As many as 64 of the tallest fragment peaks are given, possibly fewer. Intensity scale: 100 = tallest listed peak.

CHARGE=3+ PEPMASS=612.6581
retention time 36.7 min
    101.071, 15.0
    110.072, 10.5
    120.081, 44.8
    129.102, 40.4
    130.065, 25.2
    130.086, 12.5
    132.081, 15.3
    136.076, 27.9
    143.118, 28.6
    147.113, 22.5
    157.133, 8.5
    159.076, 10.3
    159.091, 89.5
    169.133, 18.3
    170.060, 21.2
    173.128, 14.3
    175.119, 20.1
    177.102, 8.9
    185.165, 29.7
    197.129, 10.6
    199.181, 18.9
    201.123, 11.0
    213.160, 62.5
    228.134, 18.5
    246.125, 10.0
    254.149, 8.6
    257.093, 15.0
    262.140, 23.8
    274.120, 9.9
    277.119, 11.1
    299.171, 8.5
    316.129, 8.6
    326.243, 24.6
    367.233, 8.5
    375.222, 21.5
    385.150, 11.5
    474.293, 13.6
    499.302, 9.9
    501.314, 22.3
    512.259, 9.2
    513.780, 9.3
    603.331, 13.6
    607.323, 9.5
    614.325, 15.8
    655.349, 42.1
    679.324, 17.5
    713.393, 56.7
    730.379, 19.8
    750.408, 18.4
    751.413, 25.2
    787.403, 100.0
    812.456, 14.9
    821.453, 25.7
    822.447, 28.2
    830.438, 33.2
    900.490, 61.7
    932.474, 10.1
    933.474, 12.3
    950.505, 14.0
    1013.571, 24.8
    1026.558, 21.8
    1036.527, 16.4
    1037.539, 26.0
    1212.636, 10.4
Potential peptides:
1. AGVALDPPVD[+57.0215]VFVHQSK, 0.25
2. AGVALDPPVDVFVH[+57.0215]QSK, 0.10
Observed mass: 1834.952 Da
Annotated peaks (best match):
101.071: a2
110.072: imm H
120.081: imm F
129.102: y1-H2O
130.086: y1-NH3
147.113: y1
228.134: b3
299.171: b4
655.349: y11(2+)
1212.636: y10

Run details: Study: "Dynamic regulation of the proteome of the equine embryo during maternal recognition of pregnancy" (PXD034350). Taxonomy: Equus caballus. Sample conditions: material: embryo (conceptus). Peptides were produced with trypsin as the protease. Which instrument and fragmentation? Q Exactive HF and HCD.